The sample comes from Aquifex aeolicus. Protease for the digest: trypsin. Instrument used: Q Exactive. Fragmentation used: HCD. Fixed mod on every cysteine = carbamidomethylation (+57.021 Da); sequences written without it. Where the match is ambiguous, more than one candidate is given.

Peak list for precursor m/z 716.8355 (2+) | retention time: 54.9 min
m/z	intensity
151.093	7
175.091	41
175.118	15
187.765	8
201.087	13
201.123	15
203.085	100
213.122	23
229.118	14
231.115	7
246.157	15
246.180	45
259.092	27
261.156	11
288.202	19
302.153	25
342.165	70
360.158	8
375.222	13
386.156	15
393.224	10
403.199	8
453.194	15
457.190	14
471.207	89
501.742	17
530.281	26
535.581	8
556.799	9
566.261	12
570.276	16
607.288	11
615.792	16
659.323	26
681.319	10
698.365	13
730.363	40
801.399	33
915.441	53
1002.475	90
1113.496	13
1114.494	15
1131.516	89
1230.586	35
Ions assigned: a2 175.091, y1 175.118, internal AE 201.087, internal VE-CO 201.123, b2 203.085, internal VE 229.118, internal MV 231.115, y2 246.157, b3 302.153, internal MVE 360.158, y3 393.224, y9(2+) 501.742, y4 530.281, y10(2+) 566.261, y11-NH3(2+) 607.288, y11(2+) 615.792, y5 659.323, y12(2+) 681.319, y6 730.363, y7 801.399, y8 915.441, y9 1002.475, y10-H2O 1113.496, y10-NH3 1114.494, y10 1131.516, y11 1230.586
Best match: AMVESNAAEHFAR
ID confidence: 99%
Other contenders: none
Monoisotopic mass: 1431.6565 Da; Explained intensity: 65%; Bond coverage: 12 of 12; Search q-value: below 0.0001; Residues whose order the peaks leave open: none